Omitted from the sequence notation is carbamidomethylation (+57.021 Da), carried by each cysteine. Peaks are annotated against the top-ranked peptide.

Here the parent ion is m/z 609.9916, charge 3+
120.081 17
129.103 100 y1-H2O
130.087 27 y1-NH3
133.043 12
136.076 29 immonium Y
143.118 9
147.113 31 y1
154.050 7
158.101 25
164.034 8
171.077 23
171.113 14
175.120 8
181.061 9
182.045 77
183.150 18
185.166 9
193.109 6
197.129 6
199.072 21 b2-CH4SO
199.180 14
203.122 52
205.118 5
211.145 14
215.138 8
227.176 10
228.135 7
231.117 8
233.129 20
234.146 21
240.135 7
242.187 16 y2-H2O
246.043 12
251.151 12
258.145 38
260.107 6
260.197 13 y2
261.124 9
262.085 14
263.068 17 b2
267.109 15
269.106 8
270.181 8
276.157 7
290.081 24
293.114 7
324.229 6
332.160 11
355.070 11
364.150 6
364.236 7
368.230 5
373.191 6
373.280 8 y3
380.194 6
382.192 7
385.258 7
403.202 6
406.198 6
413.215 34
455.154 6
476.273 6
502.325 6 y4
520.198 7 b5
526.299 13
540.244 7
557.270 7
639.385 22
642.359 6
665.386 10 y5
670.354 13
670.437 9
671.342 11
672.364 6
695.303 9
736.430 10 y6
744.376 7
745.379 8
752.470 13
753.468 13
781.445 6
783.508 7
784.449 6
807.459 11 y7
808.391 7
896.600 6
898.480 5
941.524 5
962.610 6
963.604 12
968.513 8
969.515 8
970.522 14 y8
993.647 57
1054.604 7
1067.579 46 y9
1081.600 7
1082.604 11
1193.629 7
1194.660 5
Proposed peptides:
1) DM[Oxidation]SGLLKPYAAYELIK, probability 99%
PTMs: oxidation on M2; Theoretical neutral mass: 1826.9488 Da; Share of listed intensity explained: 26%; Residues the ladder does not order: D1-M2, S3-L5, L6-K7

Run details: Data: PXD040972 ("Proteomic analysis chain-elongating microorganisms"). A chain-elongating enrichment culture dominated by Clostridium kluyveri was grown in batch bioreactors with ethanol as the only substrate (or with added acetate or butyrate) to test whether the catabolic stoichiometry shifts, for example to direct ethanol-to-hexanoate conversion. Whole-cell shotgun proteomics compared biomass from the inoculum with samples taken at the start of later metabolic phases of the ethanol-only batch, each injected in technical replicate. Sample details: organism: Clostridium kluyveri-dominated enrichment culture; material: cell pellet; medium: mineral medium. The digest was prepared with trypsin. The mass spectrometer used was Q Exactive, with HCD as the fragmentation method.